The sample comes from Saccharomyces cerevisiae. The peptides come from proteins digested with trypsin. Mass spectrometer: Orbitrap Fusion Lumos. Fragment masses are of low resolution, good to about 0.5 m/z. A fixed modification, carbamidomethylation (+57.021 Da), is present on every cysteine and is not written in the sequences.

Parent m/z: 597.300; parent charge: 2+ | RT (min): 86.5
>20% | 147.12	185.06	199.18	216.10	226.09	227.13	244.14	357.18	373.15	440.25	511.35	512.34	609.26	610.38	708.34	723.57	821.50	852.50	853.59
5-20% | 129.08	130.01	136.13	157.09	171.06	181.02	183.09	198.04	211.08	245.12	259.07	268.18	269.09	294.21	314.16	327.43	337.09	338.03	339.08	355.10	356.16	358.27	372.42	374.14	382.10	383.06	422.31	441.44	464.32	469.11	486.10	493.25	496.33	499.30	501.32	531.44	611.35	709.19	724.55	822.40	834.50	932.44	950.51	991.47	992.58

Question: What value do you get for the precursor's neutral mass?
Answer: First m/z − 1.00728, then × 2: 1192.585 Da.

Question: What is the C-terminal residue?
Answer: Residue: lysine (K).

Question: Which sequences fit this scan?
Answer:
#1 NEEIVAT(+79.97)PIK (0.99)

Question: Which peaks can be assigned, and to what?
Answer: [(129.08, "y1-H2O"), (147.12, "y1"), (216.10, "a2"), (226.09, "b2-H2O"), (244.14, "b2"), (355.10, "b3-H2O"), (357.18, "y3"), (358.27, "y3 isotope"), (373.15, "b3"), (374.14, "b3 isotope"), (440.25, "y4-H3PO4"), (441.44, "y4-H3PO4 isotope"), (469.11, "b4-NH3"), (486.10, "b4"), (511.35, "y5-H3PO4"), (512.34, "y5-H3PO4 isotope"), (609.26, "y5"), (610.38, "y6-H3PO4"), (611.35, "y6-H3PO4 isotope"), (708.34, "y6"), (709.19, "y6 isotope"), (723.57, "y7-H3PO4"), (724.55, "y7-H3PO4 isotope"), (821.50, "y7"), (822.40, "y7 isotope"), (852.50, "y8-H3PO4"), (853.59, "y8-H3PO4 isotope"), (950.51, "y8")]

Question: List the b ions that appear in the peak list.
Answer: b2, b3 and b4.